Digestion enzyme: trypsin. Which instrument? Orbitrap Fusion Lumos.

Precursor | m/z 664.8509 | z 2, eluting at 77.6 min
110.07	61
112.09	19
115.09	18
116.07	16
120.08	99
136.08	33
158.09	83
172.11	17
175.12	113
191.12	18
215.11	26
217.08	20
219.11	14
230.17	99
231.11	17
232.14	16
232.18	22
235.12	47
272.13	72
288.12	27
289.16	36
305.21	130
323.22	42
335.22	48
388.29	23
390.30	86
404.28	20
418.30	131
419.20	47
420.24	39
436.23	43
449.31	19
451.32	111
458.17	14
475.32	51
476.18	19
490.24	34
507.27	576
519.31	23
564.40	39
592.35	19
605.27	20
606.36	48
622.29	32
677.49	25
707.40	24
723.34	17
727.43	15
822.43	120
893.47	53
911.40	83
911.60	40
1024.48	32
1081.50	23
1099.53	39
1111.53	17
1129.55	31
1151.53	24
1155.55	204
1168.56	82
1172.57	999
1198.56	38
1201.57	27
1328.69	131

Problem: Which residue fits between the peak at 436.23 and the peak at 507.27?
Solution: gap=71.04; residue=alanine (A); residue mass=71.04

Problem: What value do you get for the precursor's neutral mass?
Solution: The m/z less the proton mass (1.00728), all multiplied by 2, is 1327.687 Da.

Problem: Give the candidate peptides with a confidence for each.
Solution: {"[TMTpro]-LGMTDAFGGR": "almost certain, 99%"}

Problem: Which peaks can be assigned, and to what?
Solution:
y1	175.12
y2	232.14
y3	289.16
y4	436.23
y5	507.27
y6	622.29
y7	723.34
y9	911.40
b1	418.30
b2	475.32
b3	606.36
b4	707.40
b5	822.43
b6	893.47
y1-NH3	158.09
y2-NH3	215.11
y3-NH3	272.13
y4-NH3	419.20
y5-NH3	490.24
y6-NH3	605.27
a1	390.30
precursor	1328.69
int(AF-CO)	191.12
int(TD)	217.08
int(AF)	219.11
int(TDA)	288.12
R-NH3 immonium	112.09
F immonium	120.08
tag ion	305.21

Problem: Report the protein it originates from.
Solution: Serpin B6 (Serpinb6, Q60854), residues 291 to 300 (other genes whose proteins hold it: 1).

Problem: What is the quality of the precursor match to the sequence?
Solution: The calculated m/z equals 664.8512; accordingly, the error equals -0.5 ppm.

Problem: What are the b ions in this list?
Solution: b1, b2, b3, b4, b5 and b6.

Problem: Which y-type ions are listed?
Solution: y1, y2, y3, y4, y5, y6, y7 and y9.